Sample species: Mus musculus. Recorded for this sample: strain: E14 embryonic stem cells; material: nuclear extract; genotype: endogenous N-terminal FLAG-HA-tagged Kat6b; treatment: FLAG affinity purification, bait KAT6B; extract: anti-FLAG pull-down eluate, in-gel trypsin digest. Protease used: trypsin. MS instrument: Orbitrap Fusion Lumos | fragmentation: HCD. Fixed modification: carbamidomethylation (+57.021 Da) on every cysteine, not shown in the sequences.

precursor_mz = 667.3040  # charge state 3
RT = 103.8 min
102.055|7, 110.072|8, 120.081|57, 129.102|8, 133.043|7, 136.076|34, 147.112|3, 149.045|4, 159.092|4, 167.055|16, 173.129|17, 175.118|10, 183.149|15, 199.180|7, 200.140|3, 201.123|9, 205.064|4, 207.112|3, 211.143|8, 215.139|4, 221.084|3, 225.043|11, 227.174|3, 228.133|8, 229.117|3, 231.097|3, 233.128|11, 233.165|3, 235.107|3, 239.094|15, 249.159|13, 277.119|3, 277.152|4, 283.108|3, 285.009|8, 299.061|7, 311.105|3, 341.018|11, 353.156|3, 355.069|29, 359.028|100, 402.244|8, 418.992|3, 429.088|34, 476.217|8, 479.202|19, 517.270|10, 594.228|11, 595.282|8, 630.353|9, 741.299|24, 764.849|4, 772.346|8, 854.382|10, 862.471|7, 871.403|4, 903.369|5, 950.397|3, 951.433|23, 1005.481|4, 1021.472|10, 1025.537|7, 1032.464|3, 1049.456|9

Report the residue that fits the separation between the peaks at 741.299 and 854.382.
Delta = 113.083; match: leucine or isoleucine (L/I) (residue mass 113.084).

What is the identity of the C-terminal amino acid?
R, that is, arginine.

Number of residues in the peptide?
The peptide is 16 residues long.

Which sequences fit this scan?
EEFDRLCVPLFDGSCR (secure, 99%)

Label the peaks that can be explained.
102.055: a1+, 120.081: F immonium, 133.043: C(cam) immonium, 175.118: y1+, 231.097: a2+, 476.217: y8++, 479.202: y4+, 594.228: y5+, 741.299: y6+, 854.382: y7+, 871.403: y14++, 950.397: b7+, 951.433: y8+, 1021.472: a8+, 1032.464: b8-NH3+, 1049.456: b8+

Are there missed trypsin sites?
1 found, after R5.